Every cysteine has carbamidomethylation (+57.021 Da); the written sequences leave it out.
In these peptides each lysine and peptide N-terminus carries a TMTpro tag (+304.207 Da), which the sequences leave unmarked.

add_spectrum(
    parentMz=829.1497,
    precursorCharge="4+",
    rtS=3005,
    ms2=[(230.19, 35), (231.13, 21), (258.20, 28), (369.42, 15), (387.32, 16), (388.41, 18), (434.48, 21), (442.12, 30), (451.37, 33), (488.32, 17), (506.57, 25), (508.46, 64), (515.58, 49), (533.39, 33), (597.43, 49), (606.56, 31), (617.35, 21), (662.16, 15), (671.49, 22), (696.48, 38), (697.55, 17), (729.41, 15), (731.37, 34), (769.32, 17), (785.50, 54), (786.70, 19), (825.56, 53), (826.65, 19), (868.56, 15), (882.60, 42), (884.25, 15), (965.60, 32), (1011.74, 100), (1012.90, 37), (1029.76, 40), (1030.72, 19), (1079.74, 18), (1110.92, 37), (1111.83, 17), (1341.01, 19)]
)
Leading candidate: EVYEGEVTELTPCETENPM(+15.99)GGYGK (confident)
PTMs: oxidation on M19
Molecular formula: C130[13C]14H223N29[15N]4O51S2
Share of listed intensity explained: 62%
Cleavages seen: 12 of 23
Protein: RuvB-like 1 (Ruvbl1, P60122)
Residues: 129-152
Stretches of unproven order: E1-V2, E6-V7, L10-N17, P18-M19
Identified fragments: 1011.74: b6 or y7-H2O, 508.46: y2, 785.50: y5, 825.56: b4, 515.58: y7^2 or b2-H2O, 882.60: b5, 1029.76: y7, 696.48: b3, 1110.92: b7, 451.37: y1, 533.39: b2, 606.56: b8^2, 442.12: b5^2, 506.57: b6^2 or y7-H2O^2, 671.49: y3, 434.48: b1 or y1-NH3, 1030.72: y7 isotope, 1341.01: b9, 697.55: b3 isotope, 1111.83: b7 isotope

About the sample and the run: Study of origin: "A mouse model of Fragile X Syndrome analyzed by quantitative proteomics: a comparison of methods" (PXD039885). The sample was prepared from Mus musculus. Conditions of this sample: material: cerebellum; tmt mix: wild type and Fmr1 knockout. The proteins had been digested by trypsin. Spectra were recorded on Orbitrap Eclipse using HCD fragmentation. Fragments were measured at unit resolution, so match them within 0.5 m/z.